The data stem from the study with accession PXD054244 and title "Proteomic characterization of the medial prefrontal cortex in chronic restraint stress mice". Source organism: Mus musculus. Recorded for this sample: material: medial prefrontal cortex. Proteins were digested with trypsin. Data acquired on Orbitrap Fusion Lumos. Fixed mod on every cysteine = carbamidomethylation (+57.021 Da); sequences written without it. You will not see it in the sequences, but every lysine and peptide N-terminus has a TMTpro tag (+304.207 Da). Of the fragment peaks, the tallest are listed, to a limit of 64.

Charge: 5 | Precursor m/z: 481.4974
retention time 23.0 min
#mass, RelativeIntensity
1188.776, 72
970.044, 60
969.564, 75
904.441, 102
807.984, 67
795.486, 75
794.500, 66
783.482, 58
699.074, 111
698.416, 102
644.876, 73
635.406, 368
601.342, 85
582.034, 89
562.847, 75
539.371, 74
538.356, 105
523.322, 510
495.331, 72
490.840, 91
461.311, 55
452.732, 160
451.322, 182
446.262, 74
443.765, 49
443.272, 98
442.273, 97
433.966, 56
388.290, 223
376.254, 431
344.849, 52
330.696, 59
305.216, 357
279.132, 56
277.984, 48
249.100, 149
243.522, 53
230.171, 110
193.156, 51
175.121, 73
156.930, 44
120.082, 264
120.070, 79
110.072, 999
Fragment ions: 451.322 [y1], 538.356 [y2], 635.406 [y3], 582.034 [y7+++], 376.254 [b1], 523.322 [b2], 330.696 [b3++], 452.732 [b5++], 446.262 [b6+++], 495.331 [a2], 110.072 [immonium H], 120.082 [immonium F], 305.216 [intact tag]
Assignment: AFHEDKKPSK
How sure: 0.99
PTMs: only the fixed ones; Mass error: +3.2 ppm; Cleavages seen: 8 of 9; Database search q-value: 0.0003; From protein: PALM2-AKAP2 fusion protein (Pakap, O54931); Position in protein: 379-388; Precursor neutral mass: 2402.451 Da